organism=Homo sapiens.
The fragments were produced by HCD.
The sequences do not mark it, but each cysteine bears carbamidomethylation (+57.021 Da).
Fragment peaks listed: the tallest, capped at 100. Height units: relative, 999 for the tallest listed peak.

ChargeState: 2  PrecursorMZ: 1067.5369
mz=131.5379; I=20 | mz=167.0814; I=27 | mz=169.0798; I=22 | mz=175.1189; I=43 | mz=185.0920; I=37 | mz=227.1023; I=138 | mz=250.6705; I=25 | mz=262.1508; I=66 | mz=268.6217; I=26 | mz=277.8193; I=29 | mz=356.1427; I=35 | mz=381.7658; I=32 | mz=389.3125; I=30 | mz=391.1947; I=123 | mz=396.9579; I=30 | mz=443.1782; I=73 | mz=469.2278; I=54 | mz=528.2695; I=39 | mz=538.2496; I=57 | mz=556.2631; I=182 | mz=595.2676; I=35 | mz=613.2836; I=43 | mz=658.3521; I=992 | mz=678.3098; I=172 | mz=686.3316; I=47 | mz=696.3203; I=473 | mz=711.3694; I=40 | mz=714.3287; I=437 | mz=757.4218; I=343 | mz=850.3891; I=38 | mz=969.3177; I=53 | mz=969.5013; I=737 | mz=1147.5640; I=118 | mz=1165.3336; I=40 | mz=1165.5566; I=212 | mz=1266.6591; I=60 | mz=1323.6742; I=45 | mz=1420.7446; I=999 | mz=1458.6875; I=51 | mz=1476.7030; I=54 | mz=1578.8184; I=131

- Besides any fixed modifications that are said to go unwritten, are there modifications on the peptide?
  No, none to report.

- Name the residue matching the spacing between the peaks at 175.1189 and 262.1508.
  With a residue mass of 87.0320, serine (S) matches the gap of 87.0319.

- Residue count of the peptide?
  The peptide is 21 residues long.

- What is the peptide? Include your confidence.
  SPEELGTPGPSLPDVPGIESR - 99%

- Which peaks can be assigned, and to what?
  - 175.1189: y1+ +R
- 262.1508: y2+ +S
- 391.1947: y3+ +E
- 658.3521: y6+ +PGI
- 757.4218: y7+ +V
- 969.5013: y9+ +PD
- 1266.6591: y12+ +PSL
- 1420.7446: y14+ +PG
- 1578.8184: y16+ +GT
- 185.0920: b2+ +SP
- 443.1782: b4+ +EE
- 556.2631: b5+ +L
- 613.2836: b6+ +G
- 714.3287: b7+ +T
- 167.0814: b2-H2O+
- 538.2496: b5-H2O+
- 595.2676: b6-H2O+
- 696.3203: b7-H2O+
- 850.3891: b9-H2O+
- 1147.5640: b12-H2O+
- 528.2695: a5+
- 686.3316: a7+
- 227.1023: int(PE)
- 356.1427: int(PEE)
- 469.2278: int(PEEL)

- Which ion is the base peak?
  m/z 1420.7446 is labelled y14+, which refers to the last 14 residues (PGPSLPDVPGIESR), charge 1+.

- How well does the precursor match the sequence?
  By calculation the m/z is 1067.5368, which means an error of +0.1 ppm.

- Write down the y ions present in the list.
  y1, y2, y3, y6, y7, y9, y12, y14 and y16.